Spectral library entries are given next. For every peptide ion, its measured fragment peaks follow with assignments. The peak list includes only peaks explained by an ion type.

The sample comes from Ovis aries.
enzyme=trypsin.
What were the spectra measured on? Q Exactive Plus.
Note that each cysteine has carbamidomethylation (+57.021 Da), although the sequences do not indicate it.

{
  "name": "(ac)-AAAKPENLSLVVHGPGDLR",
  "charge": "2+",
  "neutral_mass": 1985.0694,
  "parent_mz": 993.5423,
  "data": [[175.1186,59,"y1"],[185.0919,376,"b2"],[200.1391,157,"AK internal"],[228.1340,41,"a3"],[256.1286,116,"b3"],[288.2027,311,"y2"],[341.1459,54,"PEN internal"],[454.2317,46,"b9-NH3^2"],[481.2788,27,"b5"],[557.3021,56,"y5"],[614.3237,182,"y6"],[751.3831,151,"y7"],[801.9312,37,"y15^2"],[850.4536,130,"y8"],[865.9752,27,"y16^2"],[949.5196,97,"y9"],[1062.6085,55,"y10"],[1149.6388,145,"y11"],[1262.7213,58,"y12"],[1372.7552,31,"b13"],[1376.7648,61,"y13"],[1584.8456,26,"y15-H2O"],[1585.8448,97,"y15-NH3"],[1602.8616,1000,"y15"],[1698.8643,40,"b17"]]
}
Reliability: very strong

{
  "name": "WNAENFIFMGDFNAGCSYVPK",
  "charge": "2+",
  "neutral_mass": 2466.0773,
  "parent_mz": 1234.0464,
  "data": [[226.1551,214,"y2-H2O"],[244.0927,173,"EN internal"],[244.1652,1000,"y2"],[261.1599,227,"FI internal"],[262.1175,241,"NF internal"],[284.1020,331,"b2-NH3"],[301.1289,492,"b2"],[343.2327,187,"y3"],[372.1665,401,"b3"],[375.2024,165,"NFI internal"],[377.1453,194,"DFN internal"],[391.1617,247,"ENF internal"],[448.1832,188,"DFNA internal"],[501.2078,260,"b4"],[598.2241,314,"b5-NH3"],[745.2881,529,"b6-NH3"],[762.3207,187,"b6"],[810.3769,208,"y7"],[858.3720,239,"b7-NH3"],[1142.5204,247,"y10"],[1314.5781,413,"y12"],[1445.6287,262,"y13"],[1592.6854,642,"y14"],[1705.7516,255,"y15"]]
}
Reliability: very strong